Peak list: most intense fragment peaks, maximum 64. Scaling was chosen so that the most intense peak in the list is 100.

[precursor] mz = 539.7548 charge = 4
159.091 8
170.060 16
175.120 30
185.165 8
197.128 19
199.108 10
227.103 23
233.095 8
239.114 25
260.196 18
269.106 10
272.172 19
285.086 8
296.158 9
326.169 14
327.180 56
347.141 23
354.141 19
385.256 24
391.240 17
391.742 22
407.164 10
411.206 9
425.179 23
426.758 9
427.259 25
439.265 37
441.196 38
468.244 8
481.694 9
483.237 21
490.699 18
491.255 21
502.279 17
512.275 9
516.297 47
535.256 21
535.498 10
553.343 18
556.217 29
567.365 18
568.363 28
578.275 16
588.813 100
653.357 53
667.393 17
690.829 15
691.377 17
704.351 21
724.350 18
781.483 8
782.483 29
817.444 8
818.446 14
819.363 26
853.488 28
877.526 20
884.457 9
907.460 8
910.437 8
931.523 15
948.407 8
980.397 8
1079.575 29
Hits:
1. HTADMHADTPPESIHMLPR (very high, 99%)
PTMs: none; Molecular formula: C91H142N28O29S2; Theoretical neutral mass: 2154.9939 Da; Backbone bonds with an ion: 11 of 18; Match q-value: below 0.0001; Measured neutral mass: 2154.990 Da; Order not fixed by the main ion series: H1-T2, A3-D4, A7-T9, P11-I14
Marked peaks: y1 = 175.120; int. TP = 199.108; int. PE = 227.103; b2 = 239.114; int. MH = 269.106; y2 = 272.172; int. TPP = 296.158; y5(2+) = 327.180; b6(2+) = 347.141; y3 = 385.256; b4-H2O = 407.164; b4 = 425.179; b9-H2O(2+) = 481.694; b9(2+) = 490.699; y4 = 516.297; precursor-H2O(4+) = 535.256; precursor-NH3(4+) = 535.498; b5 = 556.217; y10(2+) = 588.813; y5 = 653.357; b9 = 980.397; y9 = 1079.575

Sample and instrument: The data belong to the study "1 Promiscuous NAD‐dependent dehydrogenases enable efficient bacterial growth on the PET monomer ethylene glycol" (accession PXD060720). Taxon: Paracoccus denitrificans SD1. Conditions of this sample: material: cells. The peptides result from digestion with trypsin. Acquisition: HCD on Orbitrap Exploris 480.